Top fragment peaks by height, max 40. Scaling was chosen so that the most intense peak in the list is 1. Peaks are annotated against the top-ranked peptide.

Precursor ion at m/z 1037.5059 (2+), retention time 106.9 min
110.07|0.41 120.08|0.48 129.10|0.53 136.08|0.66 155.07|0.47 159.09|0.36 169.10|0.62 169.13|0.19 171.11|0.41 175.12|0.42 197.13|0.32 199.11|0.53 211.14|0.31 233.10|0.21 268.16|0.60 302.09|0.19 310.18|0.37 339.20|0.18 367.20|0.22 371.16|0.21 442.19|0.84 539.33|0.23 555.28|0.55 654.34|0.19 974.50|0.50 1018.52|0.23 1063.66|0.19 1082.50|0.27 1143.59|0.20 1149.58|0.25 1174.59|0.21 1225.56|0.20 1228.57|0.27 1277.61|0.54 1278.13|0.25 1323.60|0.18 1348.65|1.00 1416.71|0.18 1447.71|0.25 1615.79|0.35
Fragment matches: 310.18 is y2+, 1018.52 is y8+, 1149.58 is y9+, 1277.61 is y10+, 1348.65 is y11+, 1447.71 is y12+, 1615.79 is y14+, 129.10 is y1-H2O+, 233.10 is a2+, 268.16 is internal PAV, 339.20 is internal PAVA, 367.20 is internal PTPA, 136.08 is immonium Y
Proposed peptide: EMPTPAVAQMLSTMLYYK (confidence 90%)
Elemental formula: C93H148N20O27S3
Calculated mass: 2072.9985 Da
Backbone bonds with an ion: 7 of 17
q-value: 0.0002
Source protein: Proteasome subunit beta type-1 (411695, A0A7M7R821)
Neutral mass: 2072.997 Da
Residues the ladder does not order: E1-T4, P5-A6, L11-Y16, Y17-K18

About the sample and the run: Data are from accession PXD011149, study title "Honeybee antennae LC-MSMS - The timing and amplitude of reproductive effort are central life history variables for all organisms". The specimen is from Apis mellifera. Protease: trypsin. The mass spectrometer used for acquisition was Q Exactive.